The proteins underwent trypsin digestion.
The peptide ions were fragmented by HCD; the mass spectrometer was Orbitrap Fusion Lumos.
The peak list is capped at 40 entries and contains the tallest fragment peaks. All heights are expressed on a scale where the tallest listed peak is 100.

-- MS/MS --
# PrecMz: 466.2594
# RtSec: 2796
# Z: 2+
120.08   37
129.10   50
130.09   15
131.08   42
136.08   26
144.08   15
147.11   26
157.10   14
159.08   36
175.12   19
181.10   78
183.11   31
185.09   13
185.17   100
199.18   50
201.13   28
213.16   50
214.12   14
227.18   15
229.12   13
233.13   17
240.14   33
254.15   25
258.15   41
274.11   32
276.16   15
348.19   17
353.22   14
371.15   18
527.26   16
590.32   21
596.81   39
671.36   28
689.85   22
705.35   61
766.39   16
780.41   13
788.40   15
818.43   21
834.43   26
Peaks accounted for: {"y(1)": 147.11, "y(3)": 348.19, "y(5)": 590.32, "y(6)": 705.35, "y(7)": 818.43, "b(2)": 227.18, "y(1)-H2O": 129.10, "y(1)-NH3": 130.09, "a(2)": 199.18}
Best candidate: LLDLENSK
Probability correct: 0.90
PTMs: none | Calculated monoisotopic mass: 930.5022 Da | Precursor mass error: +2.2 ppm | Intensity explained: 24% | Cleavages seen: 5 of 7 | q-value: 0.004 | Neutral mass: 930.504 Da